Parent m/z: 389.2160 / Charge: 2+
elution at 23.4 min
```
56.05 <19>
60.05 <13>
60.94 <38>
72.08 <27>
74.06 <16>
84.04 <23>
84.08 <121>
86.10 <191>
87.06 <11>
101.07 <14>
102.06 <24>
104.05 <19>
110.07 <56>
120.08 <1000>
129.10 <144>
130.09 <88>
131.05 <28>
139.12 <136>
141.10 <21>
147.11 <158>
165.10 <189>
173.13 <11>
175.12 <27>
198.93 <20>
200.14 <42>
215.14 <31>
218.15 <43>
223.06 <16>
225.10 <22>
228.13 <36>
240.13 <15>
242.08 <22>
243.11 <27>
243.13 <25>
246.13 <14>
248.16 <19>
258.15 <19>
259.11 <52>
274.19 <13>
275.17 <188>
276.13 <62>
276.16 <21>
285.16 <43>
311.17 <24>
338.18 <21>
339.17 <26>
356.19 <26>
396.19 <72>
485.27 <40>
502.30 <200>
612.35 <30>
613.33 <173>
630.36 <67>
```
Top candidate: FQNIGAK
How sure: near certain, 99%
Lower-ranked matches: none close
Modified residues: none; Cleavages seen: 5 of 6; Neutral mass: 776.417 Da; Residues whose order the peaks leave open: N3-I4
Annotated peaks: 147.11 (y(1)+) | 218.15 (y(2)+) | 275.17 (y(3)+) | 502.30 (y(5)+) | 630.36 (y(6)+) | 276.13 (b(2)+) | 129.10 (y(1)-H2O+) | 130.09 (y(1)-NH3+) | 200.14 (y(2)-H2O+) | 258.15 (y(3)-NH3+) | 485.27 (y(5)-NH3+) | 613.33 (y(6)-NH3+) | 259.11 (b(2)-NH3+) | 228.13 (internal NI) | 243.11 (internal QN) | 285.16 (internal NIG) | 356.19 (internal QNI) | 84.04 (imm(Q-NH3)) | 84.08 (imm(K-NH3)) | 86.10 (imm(L/I)) | 87.06 (imm(N)) | 101.07 (imm(Q)) | 120.08 (imm(F))

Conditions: Species sampled: Schistosoma mansoni. Enzyme used for proteolysis: trypsin.